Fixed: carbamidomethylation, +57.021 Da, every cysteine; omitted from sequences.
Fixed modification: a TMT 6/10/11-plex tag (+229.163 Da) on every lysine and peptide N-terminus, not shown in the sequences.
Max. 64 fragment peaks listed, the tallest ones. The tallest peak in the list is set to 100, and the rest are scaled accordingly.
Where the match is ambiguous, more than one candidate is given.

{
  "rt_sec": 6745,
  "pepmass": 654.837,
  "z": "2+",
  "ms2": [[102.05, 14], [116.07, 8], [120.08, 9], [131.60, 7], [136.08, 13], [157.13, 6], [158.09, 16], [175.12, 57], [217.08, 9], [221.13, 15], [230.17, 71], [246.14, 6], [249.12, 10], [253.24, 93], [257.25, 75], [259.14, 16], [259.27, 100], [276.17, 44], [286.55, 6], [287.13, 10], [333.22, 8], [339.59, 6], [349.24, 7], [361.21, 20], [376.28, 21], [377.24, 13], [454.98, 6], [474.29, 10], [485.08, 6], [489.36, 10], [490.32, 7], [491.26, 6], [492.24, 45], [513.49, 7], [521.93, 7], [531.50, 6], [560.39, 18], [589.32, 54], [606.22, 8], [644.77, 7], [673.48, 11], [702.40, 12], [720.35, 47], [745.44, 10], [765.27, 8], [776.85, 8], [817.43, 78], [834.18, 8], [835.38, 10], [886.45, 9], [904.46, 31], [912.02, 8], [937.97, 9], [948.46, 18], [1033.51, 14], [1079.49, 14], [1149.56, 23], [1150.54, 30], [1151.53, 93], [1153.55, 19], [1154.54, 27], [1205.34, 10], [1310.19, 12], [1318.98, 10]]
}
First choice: MLDLDSETR (very high)
Modifications: only the fixed ones
Formula: C51[13C]4H94N13[15N]O20S
Calculated monoisotopic mass: 1307.6594 Da
Interpreted peaks: y1 (175.12), y2 (276.17), y4 (492.24), y6 (720.35), y7 (835.38), y8 (948.46), b1 (361.21), b2 (474.29), b3 (589.32), b4 (702.40), b5 (817.43), b6 (904.46), b7 (1033.51), y1-NH3 (158.09), y2-NH3 (259.14), b6-H2O (886.45), a1 (333.22), Imm-E (102.05), cleaved tag (230.17)

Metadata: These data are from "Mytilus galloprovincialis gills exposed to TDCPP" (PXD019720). Source organism: Mytilus galloprovincialis. Sample details: run type: fraction series; material: gills; mixed conditions: control, solvent control (acetone) and TDCPP 10 µg/L at 7 and 28 days; extract: high pH reversed-phase peptide fraction; fraction: fraction 2. Proteolysis: trypsin. Spectra from LTQ Orbitrap Elite.